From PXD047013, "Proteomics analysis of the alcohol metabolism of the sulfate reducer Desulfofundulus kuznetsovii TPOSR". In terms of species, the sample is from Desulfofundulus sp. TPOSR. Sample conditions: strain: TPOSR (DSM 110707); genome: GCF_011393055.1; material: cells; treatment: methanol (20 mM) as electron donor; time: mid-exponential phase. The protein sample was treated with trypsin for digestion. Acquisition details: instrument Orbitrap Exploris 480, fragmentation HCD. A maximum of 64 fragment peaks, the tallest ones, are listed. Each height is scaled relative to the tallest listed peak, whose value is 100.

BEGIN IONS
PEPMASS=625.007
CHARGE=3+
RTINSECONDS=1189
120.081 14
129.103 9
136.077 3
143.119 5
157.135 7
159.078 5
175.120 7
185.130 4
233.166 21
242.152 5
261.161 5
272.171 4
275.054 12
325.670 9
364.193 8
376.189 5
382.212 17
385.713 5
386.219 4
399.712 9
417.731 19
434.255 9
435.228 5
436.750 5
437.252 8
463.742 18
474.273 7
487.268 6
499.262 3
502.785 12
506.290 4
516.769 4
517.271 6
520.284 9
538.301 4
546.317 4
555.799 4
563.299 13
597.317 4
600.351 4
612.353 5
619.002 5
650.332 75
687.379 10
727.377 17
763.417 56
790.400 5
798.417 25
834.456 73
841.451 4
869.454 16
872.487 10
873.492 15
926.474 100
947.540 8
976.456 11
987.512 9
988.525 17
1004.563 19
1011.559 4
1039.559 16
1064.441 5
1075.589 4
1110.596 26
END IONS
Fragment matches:
175.120 → y(1) +R
434.255 → y(3) +KM
563.299 → y(4) +E
650.332 → y(5) +S
325.670 → y(5)++
763.417 → y(6) +I
382.212 → y(6)++
834.456 → y(7) +A
417.731 → y(7)++
947.540 → y(8) +L
474.273 → y(8)++
1004.563 → y(9) +G
502.785 → y(9)++
538.301 → y(10)++ +A
612.353 → b(6)
727.377 → b(7) +D
364.193 → b(7)++
798.417 → b(8) +A
399.712 → b(8)++
869.454 → b(9) +A
435.228 → b(9)++
926.474 → b(10) +G
463.742 → b(10)++
1039.559 → b(11) +L
520.284 → b(11)++
1110.596 → b(12) +A
555.799 → b(12)++
1011.559 → a(11)
619.002 → p-H2O+++
157.135 → int LA-CO
185.130 → int LA
242.152 → int AGL
Peptide call: IVRAGDDAAGLAISEKMR (0.99)
Mods: none
Elemental formula: C78H137N25O26S
Intensity explained: 73%
Bond coverage: 11 of 17
Protein match: Flagellin (SAMN02745219_02768, A0A1M6K292)
Protein positions: 36-53
Observed mass: 1871.999 Da